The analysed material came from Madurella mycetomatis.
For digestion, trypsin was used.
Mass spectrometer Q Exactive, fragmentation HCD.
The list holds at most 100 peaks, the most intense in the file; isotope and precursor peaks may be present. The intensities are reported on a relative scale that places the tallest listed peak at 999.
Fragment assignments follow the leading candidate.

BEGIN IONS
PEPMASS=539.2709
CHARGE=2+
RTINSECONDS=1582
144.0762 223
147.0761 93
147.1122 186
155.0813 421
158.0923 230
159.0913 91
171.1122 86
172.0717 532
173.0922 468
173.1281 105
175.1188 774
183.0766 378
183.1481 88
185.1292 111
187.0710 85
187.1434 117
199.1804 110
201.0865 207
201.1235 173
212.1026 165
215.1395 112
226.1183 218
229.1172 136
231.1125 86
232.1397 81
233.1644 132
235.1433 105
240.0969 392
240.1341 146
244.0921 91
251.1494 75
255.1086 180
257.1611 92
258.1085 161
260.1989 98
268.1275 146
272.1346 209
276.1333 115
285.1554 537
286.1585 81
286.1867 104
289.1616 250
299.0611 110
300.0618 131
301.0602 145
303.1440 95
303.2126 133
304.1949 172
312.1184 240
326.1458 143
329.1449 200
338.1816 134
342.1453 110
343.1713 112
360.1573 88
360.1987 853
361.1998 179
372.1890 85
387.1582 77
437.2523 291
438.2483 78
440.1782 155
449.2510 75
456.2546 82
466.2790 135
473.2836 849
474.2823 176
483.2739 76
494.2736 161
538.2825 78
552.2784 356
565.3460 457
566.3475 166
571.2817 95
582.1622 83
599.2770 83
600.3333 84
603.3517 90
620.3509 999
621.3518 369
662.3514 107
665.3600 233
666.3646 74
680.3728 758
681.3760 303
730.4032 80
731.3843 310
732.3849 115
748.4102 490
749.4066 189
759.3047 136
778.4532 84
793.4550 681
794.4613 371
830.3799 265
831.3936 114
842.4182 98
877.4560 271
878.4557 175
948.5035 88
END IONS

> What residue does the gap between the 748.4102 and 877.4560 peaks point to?
They sit 129.0458 apart, and that matches glutamate (E) (residue mass 129.0426).

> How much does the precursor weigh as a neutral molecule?
Take the m/z, subtract 1.00728, multiply what remains by 2, and you get 1076.527 Da.

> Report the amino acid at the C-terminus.
R, that is, arginine.

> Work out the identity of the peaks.
175.1188 [y(1)], 289.1616 [y(2)], 360.1987 [y(3)], 473.2836 [y(4)], 620.3509 [y(5)], 748.4102 [y(6)], 877.4560 [y(7)], 201.0865 [b(2)], 158.0923 [y(1)-NH3], 272.1346 [y(2)-NH3], 343.1713 [y(3)-NH3], 456.2546 [y(4)-NH3], 731.3843 [y(6)-NH3], 183.0766 [b(2)-H2O], 312.1184 [b(3)-H2O], 440.1782 [b(4)-H2O], 173.0922 [a(2)], 329.1449 [internal AEQ], 361.1998 [y(3) M+1], 474.2823 [y(4) M+1], 621.3518 [y(5) M+1], 732.3849 [y(6)-NH3 M+1], 749.4066 [y(6) M+1], 878.4557 [y(7) M+1]

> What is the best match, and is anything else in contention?
EAEQFLANR
Confidence in the match: 99%
Alternatives: none close

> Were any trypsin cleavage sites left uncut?
There are none.

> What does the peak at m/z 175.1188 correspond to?
The signal at m/z 175.1188 is annotated y(1): the last residue (R), charge 1+.

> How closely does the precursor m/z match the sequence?
Error in ppm: +2.0 (calculated m/z 539.2698).